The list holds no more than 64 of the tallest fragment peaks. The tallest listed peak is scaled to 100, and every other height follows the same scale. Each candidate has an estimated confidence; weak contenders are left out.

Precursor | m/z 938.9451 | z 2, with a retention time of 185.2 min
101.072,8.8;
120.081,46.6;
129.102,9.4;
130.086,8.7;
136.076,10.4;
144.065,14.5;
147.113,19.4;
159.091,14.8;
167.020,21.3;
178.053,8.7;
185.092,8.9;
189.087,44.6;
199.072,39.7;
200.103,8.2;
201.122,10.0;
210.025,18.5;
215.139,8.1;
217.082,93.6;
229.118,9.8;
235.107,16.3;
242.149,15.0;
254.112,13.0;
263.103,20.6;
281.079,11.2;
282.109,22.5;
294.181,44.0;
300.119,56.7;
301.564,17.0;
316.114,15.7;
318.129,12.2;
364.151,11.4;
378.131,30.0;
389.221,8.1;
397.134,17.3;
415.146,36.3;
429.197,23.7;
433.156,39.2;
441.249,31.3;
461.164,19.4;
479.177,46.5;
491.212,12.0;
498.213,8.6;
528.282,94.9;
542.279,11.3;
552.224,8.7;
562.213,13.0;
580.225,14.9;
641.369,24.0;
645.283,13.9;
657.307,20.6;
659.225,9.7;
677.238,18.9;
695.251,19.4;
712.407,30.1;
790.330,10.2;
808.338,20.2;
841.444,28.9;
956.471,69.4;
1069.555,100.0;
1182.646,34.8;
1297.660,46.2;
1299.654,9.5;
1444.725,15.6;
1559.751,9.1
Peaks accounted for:
120.081,Imm-F
129.102,y1-H2O
130.086,y1-NH3
147.113,y1
189.087,a2
199.072,b2-H2O
201.122,internal IS
217.082,b2
229.118,internal DI
235.107,internal SF
263.103,internal DF
294.181,y2
300.119,b3-H2O
316.114,internal DEA
318.129,b3
364.151,internal TDF
378.131,internal DFD
415.146,b4-H2O
429.197,internal IDEA
433.156,b4
441.249,y3
479.177,internal TDFD
491.212,internal DFDI
528.282,y4
562.213,b5-H2O
580.225,b5
641.369,y5
677.238,b6-H2O
695.251,b6
712.407,y6
790.330,b7-H2O
808.338,b7
841.444,y7
956.471,y8
1069.555,y9
1182.646,y10
1297.660,y11
1444.725,y12
1559.751,y13
Rank 1: DTTDFDIIDEAISFFK
Chance of being right: 0.99
Mods: none
Theoretical neutral mass: 1875.8778 Da
Mass error: -1.2 ppm
Intensity explained: 79%
Bonds covered: 14 of 15
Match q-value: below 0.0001
Source protein: Actin-related protein 2/3 complex subunit 3 (DPMN_010265, A0A9D4MYH8)
Order taken from the database: D1-T2

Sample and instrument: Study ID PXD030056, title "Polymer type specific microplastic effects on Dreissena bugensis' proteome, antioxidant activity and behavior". The sample was sourced from Dreissena rostriformis bugensis. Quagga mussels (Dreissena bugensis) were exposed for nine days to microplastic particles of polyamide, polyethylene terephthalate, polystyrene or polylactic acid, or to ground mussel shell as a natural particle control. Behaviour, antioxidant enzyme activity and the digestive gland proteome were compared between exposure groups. Sample details: material: digestive gland. The proteins underwent trypsin digestion. Data were collected on Q Exactive HF-X.